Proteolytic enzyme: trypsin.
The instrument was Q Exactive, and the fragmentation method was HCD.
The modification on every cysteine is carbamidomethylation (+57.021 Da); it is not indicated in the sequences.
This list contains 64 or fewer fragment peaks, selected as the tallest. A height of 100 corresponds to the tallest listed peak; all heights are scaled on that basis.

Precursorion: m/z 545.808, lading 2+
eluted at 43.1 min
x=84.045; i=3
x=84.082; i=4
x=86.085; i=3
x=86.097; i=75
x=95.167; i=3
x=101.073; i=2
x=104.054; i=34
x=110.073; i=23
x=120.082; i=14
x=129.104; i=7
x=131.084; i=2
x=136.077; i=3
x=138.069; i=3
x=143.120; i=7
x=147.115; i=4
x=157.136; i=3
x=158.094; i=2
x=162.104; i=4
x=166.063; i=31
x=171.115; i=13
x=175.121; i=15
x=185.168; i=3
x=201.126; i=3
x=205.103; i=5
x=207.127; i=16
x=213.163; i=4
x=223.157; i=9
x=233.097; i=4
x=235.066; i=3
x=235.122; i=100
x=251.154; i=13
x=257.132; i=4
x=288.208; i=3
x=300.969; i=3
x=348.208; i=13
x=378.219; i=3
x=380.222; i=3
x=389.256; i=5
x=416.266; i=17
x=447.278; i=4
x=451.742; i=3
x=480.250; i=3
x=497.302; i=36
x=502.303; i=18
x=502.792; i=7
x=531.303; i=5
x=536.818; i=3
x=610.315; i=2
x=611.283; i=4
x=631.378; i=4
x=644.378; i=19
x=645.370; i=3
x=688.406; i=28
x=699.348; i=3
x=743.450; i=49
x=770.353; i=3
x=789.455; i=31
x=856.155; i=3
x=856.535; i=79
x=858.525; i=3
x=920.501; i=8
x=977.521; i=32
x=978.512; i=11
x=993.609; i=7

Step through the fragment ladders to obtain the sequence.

With a charge of 2+, the precursor at m/z 545.808 amounts to 1089.601 Da as a neutral molecule.

y ladder as read from the C-terminus, with water plus a proton (19.018) as the base:
y1 175.121: +156.103 = R
y2 288.208: +113.087 = L/I
y3 389.256: +101.048 = T
y5 631.378: +242.122 = a mass that would fit E + L/I, or K + N
y6 688.406: +57.028 = G
y7 789.455: +101.049 = T
y8 920.501: +131.046 = M
Last y ion to whole peptide (MH+): 170.11 = a mass that would fit A + V, or G + L/I

Putting the steps together: [170.11]MTG[242.122]TLR. This is not a full sequence. Read L as L or I.

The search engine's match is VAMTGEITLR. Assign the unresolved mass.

The gap of 170.11 is VA, calculated 170.106.
The gap of 242.122 is EI, calculated 242.127.
Whole peptide: calculated 1089.585 Da, measured 1089.601.

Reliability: 99%
Fragment matches: Imm-E-H2O at 84.045; Imm-L/I at 86.097; Imm-M at 104.054; a2 at 143.120; y1-NH3 at 158.094; b2 at 171.115; y1 at 175.121; y2 at 288.208; y3 at 389.256; y8-H2O++ at 451.742; y5 at 631.378; y6 at 688.406; y7 at 789.455; y8 at 920.501